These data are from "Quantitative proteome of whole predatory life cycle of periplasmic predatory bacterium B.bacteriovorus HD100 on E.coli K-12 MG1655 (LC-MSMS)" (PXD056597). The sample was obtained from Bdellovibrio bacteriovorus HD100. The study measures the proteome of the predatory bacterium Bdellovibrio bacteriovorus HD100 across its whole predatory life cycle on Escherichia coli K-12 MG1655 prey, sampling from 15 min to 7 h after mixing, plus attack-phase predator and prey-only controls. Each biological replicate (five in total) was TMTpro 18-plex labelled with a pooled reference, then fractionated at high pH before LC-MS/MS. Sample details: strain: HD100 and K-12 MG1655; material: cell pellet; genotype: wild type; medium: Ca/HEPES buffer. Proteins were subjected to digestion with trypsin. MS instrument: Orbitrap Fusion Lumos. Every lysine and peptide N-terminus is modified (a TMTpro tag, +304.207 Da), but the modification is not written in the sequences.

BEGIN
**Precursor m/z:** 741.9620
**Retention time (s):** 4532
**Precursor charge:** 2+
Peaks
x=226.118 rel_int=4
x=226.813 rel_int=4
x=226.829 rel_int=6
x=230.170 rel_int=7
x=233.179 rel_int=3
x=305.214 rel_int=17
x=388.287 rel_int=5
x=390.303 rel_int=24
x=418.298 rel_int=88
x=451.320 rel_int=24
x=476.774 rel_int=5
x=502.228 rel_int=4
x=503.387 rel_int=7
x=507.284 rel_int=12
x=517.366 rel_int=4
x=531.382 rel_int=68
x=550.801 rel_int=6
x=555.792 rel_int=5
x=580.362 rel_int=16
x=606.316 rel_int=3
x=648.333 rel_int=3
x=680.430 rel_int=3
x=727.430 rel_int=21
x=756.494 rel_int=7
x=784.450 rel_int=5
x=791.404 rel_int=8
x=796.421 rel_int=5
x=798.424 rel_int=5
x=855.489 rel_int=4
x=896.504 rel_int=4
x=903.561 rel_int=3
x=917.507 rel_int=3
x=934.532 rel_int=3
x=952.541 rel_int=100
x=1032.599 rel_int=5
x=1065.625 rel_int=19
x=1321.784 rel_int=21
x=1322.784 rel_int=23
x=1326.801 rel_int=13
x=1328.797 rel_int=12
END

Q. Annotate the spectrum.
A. 226.118: internal PQ | 305.214: intact tag | 390.303: a1+ | 418.298: b1+ | 451.320: y1+ | 476.774: y5++ | 502.228: internal PQFE | 503.387: a2+ | 531.382: b2+ | 580.362: y2+ | 727.430: y3+ | 756.494: b4+ | 855.489: y4+ | 903.561: b5+ | 934.532: y5-H2O+ | 952.541: y5+ | 1032.599: b6+ | 1065.625: y6+

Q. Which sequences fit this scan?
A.
  IIPQFEK - 99%